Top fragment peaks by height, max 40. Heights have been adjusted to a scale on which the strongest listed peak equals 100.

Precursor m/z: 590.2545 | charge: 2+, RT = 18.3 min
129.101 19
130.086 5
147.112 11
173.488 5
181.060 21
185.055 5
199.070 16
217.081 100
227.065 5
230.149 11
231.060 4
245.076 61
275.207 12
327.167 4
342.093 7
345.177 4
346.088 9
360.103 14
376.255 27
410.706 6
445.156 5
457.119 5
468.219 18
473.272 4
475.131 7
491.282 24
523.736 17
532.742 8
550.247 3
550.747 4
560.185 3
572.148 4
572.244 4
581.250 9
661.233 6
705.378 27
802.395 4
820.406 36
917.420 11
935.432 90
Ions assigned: 147.112 y1 +K, 275.207 y2 +K, 376.255 y3 +T, 491.282 y4 +D, 705.378 y6 +DV, 820.406 y7 +D, 410.706 y7(2+), 935.432 y8 +D, 468.219 y8(2+), 532.742 y9(2+) +E, 245.076 b2 +DE, 360.103 b3 +D, 475.131 b4 +D, 129.101 y1-H2O, 130.086 y1-NH3, 473.272 y4-H2O, 802.395 y7-H2O, 917.420 y8-H2O, 523.736 y9-H2O(2+), 227.065 b2-H2O, 342.093 b3-H2O, 457.119 b4-H2O, 572.148 b5-H2O, 217.081 a2, 581.250 parent-H2O(2+), 230.149 TK internal, 231.060 DD internal, 327.167 DTK-H2O internal, 345.177 DTK internal, 346.088 DDD internal, 445.156 DDDV internal
Peptide candidates:
1) DEDDDVDTKK | very high
Modified residues: none
Elemental formula: C46H74N12O24
Calculated mass: 1178.4939 Da
Bonds covered: 8 of 9
Measured neutral mass: 1178.494 Da

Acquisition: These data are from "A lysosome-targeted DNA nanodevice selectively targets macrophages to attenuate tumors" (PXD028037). This one is from Mus musculus. Proteolytic enzyme: trypsin. The measurements used Orbitrap Fusion Lumos as the mass spectrometer and HCD for fragmentation.